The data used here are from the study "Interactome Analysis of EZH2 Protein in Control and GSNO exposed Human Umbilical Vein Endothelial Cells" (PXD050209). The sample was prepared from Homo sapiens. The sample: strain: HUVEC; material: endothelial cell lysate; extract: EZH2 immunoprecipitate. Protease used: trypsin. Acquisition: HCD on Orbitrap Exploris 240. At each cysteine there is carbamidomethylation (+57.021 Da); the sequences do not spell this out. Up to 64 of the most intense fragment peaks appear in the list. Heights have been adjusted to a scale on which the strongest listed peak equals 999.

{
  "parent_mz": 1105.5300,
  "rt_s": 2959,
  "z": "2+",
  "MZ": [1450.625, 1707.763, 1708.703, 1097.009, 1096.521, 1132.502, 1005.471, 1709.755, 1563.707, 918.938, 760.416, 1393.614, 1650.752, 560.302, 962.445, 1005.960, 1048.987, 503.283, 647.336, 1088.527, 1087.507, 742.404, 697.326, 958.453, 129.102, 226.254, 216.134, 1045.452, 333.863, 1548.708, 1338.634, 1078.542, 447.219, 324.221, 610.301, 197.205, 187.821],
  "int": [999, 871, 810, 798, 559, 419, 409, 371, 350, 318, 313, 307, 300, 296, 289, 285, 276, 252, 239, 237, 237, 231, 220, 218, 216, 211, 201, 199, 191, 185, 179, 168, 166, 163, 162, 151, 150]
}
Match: ISSSKGSLGGGFSSGGFSGGSFSR
Certainty: confident, 99%
Chemical formula: C94H144N28O34; Theoretical neutral mass: 2209.0400 Da; Cleavages seen: 12 of 23; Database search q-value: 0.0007; Source protein: Keratin, type I cytoskeletal 10 (KRT10, P13645); Position in protein: 36-59; Species: Homo sapiens; Neutral mass: 2209.045 Da; Order not shown by the fragments: S3-K5, G10-F12, G15-F17, G19-R24
Peak labels:
- 1450.625: y16+
- 1707.763: y19+
- 1097.009: precursor-NH3++
- 1096.521: precursor-H2O++
- 1132.502: y12+
- 1005.471: y22++
- 1563.707: y17+
- 760.416: b8+
- 1393.614: y15+
- 1650.752: y18+
- 560.302: b6+
- 1048.987: y23++
- 503.283: b5+
- 647.336: b7+
- 742.404: b8-H2O+
- 697.326: y7+
- 958.453: y10+
- 216.134: internal SK
- 1045.452: y11+
- 1078.542: b12+
- 610.301: y6+